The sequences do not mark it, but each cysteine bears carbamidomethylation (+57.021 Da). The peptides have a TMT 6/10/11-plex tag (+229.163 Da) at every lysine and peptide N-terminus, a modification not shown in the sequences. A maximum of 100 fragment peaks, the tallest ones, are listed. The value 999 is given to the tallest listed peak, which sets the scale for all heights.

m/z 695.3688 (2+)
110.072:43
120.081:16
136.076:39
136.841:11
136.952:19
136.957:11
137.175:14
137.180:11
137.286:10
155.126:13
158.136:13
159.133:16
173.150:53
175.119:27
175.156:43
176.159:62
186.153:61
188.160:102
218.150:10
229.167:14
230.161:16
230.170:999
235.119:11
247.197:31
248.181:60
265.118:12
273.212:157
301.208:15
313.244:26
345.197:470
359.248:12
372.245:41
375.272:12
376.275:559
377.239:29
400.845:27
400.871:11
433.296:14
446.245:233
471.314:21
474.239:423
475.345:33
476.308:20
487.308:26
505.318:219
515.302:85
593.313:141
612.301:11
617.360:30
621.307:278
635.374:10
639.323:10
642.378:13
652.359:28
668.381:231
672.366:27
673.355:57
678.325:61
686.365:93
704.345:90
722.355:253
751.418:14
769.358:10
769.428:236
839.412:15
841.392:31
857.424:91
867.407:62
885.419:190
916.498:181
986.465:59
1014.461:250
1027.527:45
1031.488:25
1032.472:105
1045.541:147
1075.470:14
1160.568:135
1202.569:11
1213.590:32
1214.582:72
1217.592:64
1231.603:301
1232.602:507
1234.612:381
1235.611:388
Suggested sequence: DEFTYEK, probability 0.99
Theoretical neutral mass: 1388.7229 Da | Explained intensity: 61% | Backbone bonds with an ion: 6 of 6 | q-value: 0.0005 | Observed mass: 1388.723 Da
Ion assignments: 230.170 -> whole tag | 376.275 -> y1 | 345.197 -> b1 | 474.239 -> b2 | 621.307 -> b3 | 722.355 -> b4 | 1014.461 -> b6 | 769.428 -> y4 | 446.245 -> a2 | 668.381 -> y3 | 505.318 -> y2 | 885.419 -> b5 | 916.498 -> y5 | 1045.541 -> y6 | 593.313 -> a3 | 686.365 -> parent-H2O²⁺ | 857.424 -> a5 | 704.345 -> b4-H2O | 867.407 -> b5-H2O | 986.465 -> a6 | 1027.527 -> y6-H2O | 136.076 -> imm Y | 487.308 -> y2-H2O | 120.081 -> imm F | 751.418 -> y4-H2O | 265.118 -> int. TY | 359.248 -> y1-NH3

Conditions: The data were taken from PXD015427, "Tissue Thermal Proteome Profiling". Biological source: Rattus norvegicus. Thermal proteome profiling is applied to tissues from animals dosed with the histone deacetylase inhibitor panobinostat, and to whole blood, to map proteome-wide thermal stability and organ-specific target and off-target engagement. Samples heated across a temperature range are multiplexed with TMT10 labels, so each run holds several temperature points. The protease used was trypsin. Recorded with HCD fragmentation (instrument: Q Exactive).